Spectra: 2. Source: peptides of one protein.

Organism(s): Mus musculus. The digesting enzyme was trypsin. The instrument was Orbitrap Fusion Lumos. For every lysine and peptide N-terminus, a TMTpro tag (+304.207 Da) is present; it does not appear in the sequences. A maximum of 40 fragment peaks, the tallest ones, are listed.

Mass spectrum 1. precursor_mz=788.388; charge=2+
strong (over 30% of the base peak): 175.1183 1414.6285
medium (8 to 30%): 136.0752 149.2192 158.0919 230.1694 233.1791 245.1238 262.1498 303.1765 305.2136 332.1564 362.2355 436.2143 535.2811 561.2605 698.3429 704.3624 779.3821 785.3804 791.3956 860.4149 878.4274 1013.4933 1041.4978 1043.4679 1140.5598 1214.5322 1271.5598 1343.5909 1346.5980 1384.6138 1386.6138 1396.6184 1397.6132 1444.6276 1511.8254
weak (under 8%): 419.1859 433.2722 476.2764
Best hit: GGGGGGGSSYVSSSR
Confidence in the match: secure, 99%
Alternative assignments: nothing close
Interpreted peaks:
ion	m/z
y1	175.1183
imm. Y	136.0752
b9	878.4274
y4	436.2143
b9-H2O	860.4149
b10	1041.4978
whole tag	305.2136
y14	1214.5322
y1-NH3	158.0919
y6	698.3429
b1	362.2355
y2-NH3	245.1238
b11	1140.5598
b7	704.3624
precursor-H2O^2	779.3821
b8	791.3956
a10	1013.4933
y2	262.1498
y3-NH3	332.1564
y11	1043.4679
y7	785.3804
y5	535.2811
b3	476.2764
y4-NH3	419.1859

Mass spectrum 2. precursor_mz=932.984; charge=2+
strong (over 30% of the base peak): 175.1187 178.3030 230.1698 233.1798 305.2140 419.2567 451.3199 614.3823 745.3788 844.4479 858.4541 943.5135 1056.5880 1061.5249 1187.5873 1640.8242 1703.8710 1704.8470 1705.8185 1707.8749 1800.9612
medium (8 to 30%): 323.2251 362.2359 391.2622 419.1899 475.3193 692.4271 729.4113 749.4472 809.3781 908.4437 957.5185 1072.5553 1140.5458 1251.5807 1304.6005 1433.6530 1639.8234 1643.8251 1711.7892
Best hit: NM[Oxidation]QDVVEDYK
Confidence in the match: secure, 99%
Alternative assignments: nothing close
Interpreted peaks:
ion	m/z
y2	614.3823
b4-CH4SO	745.3788
y4	858.4541
whole tag	305.2140
b8-CH4SO	1187.5873
y1	451.3199
b1	419.2567
y6	1056.5880
b5-CH4SO	844.4479
b6-CH4SO	943.5135
y5	957.5185
b5	908.4437
b8	1251.5807
b4	809.3781
a1	391.2622
b7-CH4SO	1072.5553
y3	729.4113

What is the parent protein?
Keratin, type II cytoskeletal 1b (Krt77, Q6IFZ6).

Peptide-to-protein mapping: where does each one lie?
NMQDVVEDYK (245-254), GGGGGGGSSYVSSSR (528-542).

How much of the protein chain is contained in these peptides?
4%, that is 25 of 572 residues.